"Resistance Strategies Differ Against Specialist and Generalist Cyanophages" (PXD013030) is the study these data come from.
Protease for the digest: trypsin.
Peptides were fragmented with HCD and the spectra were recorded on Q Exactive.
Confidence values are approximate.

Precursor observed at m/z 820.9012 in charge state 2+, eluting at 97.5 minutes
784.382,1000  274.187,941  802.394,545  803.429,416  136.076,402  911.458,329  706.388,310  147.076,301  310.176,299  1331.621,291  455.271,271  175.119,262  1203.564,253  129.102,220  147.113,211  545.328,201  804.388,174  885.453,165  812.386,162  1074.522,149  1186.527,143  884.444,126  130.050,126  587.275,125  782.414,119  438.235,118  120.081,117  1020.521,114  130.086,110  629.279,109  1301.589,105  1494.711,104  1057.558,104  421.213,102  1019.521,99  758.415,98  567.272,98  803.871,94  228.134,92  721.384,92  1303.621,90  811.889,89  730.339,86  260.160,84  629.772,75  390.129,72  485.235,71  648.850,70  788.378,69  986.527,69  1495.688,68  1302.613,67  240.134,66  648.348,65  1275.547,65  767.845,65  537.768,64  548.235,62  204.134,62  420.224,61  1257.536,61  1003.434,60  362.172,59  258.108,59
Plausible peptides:
* (cam)-RAGIPTEEYEQYK - 45%
* none of these - 55%
Explained peaks:
y1-H2O+	129.102
y1-NH3+	130.086
imm Y	136.076
y1+	147.113
y2+	310.176
y3-H2O+	420.224
y3-NH3+	421.213
y3+	438.235
b4+	455.271
b9++	537.768
y4+	567.272
y5+	730.339
b7+	782.414
parent-H2O++	811.889
parent-NH3++	812.386
b8+	911.458
b9+	1074.522
y9+	1186.527
b10+	1203.564
a11+	1303.621
b11+	1331.621